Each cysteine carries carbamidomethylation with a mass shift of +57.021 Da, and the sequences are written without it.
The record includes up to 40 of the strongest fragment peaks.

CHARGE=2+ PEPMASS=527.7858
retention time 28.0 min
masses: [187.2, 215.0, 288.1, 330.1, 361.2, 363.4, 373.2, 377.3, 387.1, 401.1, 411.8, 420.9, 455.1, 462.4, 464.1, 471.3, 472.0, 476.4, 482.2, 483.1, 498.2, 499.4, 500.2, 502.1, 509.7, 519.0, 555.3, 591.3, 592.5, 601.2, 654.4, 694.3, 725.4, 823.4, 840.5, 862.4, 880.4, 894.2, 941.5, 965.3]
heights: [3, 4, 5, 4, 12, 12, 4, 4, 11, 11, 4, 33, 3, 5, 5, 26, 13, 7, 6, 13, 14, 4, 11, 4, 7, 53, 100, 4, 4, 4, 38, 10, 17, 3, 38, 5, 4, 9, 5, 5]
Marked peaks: 555.3 y5+ | 519.0 p-H2O++ | 840.5 y8+ | 654.4 y6+ | 420.9 y8++ | 471.3 y9++ | 725.4 y7+ | 498.2 y4+ | 361.2 y3+ | 363.4 y7++ | 401.1 b4+ | 500.2 b5+ | 694.3 b7+ | 482.2 b5-H2O+ | 941.5 y9+ | 862.4 b9-H2O+ | 499.4 y4+ M+1 | 215.0 b2+ | 880.4 b9+ | 373.2 a4+ | 330.1 b3+ | 823.4 y8-NH3+ | 187.2 a2+
Suggested sequence: ITDAVGHSVR
Reliability: 99%
Elemental formula: C44H75N15O15
Calculated monoisotopic mass: 1053.5567 Da
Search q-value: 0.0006
Protein match: Uncharacterized protein (NPIL_104201, A0A8X6R3K9)
Protein positions: 103-112

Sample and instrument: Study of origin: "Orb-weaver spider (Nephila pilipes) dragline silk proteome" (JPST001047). This sample is of Nephila pilipes origin. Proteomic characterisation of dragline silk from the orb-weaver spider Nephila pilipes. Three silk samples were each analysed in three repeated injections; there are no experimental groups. The sample: material: dragline silk. The protease used was trypsin. MS instrument: LTQ Orbitrap. The fragment scans are low resolution (about ±0.5 m/z).